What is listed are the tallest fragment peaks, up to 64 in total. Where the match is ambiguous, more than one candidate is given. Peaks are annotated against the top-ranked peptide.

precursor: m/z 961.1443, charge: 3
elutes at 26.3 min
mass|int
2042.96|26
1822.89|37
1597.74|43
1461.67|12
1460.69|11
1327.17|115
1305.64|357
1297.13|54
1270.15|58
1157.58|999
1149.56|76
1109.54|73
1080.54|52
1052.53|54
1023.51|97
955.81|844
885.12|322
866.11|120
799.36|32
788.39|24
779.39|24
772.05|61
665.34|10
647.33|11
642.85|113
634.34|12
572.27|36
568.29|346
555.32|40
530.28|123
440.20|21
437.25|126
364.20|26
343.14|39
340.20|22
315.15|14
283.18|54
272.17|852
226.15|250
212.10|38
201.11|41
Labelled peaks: {"272.17": "y2 +PR", "572.27": "y6", "530.28": "y10 2+", "642.85": "y12 2+ +PK", "1023.51": "y21 2+", "1080.54": "y23 2+ +GG", "1157.58": "y25 2+ +PG", "1270.15": "y27 2+ +PK", "866.11": "y28 3+ +G", "1327.17": "y29 2+ +G", "885.12": "y29 3+", "343.14": "b4", "440.20": "b5 +P", "568.29": "b6 +K", "665.34": "b7 +P", "779.39": "b9 +GG", "1460.69": "b18", "1597.74": "b19 +H", "799.36": "b19 2+", "1822.89": "b21 +PK", "1305.64": "b29 2+", "634.34": "y12-NH3 2+", "647.33": "b7-H2O", "1297.13": "b29-NH3 2+", "201.11": "a2", "315.15": "a4", "212.10": "int. PGG", "226.15": "int. PK", "283.18": "int. GPK", "340.20": "int. GGPK", "437.25": "int. PGGPK"}
Likeliest peptide: MPGGPKPGGGPGMGAPGGHPKPPHRGGGEPR
Confidence in the match: 0.90
Molecular formula: C123H193N43O34S2; Mass error: -0.9 ppm; Matched intensity: 78%; Bond coverage: 14 of 30; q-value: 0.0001; Protein match: Splicing factor, proline- and glutamine-rich (Sfpq, Q8VIJ6); Organism: Mus musculus; Measured neutral mass: 2880.411 Da; Order taken from the database: M1-P2, P11-G18, P20-K21, P22-R25, G26-E29, P30-R31

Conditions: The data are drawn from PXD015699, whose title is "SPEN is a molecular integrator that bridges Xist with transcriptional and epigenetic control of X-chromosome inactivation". Sample: Mus musculus. Recorded for this sample: material: nuclear extract; extract: GFP-trap immunoprecipitate. The proteins were cleaved with trypsin. Setup: Q Exactive HF-X, HCD.